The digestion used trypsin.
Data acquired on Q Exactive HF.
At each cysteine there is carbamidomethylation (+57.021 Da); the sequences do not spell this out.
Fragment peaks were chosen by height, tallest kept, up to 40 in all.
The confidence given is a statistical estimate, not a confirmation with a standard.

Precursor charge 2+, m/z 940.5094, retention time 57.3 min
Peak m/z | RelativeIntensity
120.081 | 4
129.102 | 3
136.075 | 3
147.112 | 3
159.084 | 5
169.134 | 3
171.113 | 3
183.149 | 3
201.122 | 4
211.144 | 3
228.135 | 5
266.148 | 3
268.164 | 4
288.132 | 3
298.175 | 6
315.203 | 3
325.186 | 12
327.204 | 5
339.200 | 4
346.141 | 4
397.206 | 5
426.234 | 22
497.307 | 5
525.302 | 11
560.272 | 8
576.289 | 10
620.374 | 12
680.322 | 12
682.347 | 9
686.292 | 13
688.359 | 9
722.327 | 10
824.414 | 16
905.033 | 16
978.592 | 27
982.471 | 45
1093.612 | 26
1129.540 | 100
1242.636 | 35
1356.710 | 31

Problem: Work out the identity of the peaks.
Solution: 147.112 is y_1 +K, 576.289 is y_5, 824.414 is y_7 +TF, 982.471 is y_9 +SA, 1129.540 is y_10 +F, 1242.636 is y_11 +L, 298.175 is b_3 +TPV, 426.234 is b_4 +Q, 525.302 is b_5 +V, 129.102 is y_1-H2O, 620.374 is b_6-H2O, 171.113 is a_2, 497.307 is a_5, 201.122 is internal-TV, 228.135 is internal-VQ, 325.186 is internal-PVQ, 327.204 is internal-VQV, 120.081 is immonium F

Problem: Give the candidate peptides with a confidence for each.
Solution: TPVQVLLFSATFNDTVK, very high, 99%

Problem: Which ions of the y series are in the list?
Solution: y1, y5, y7, y9, y10 and y11.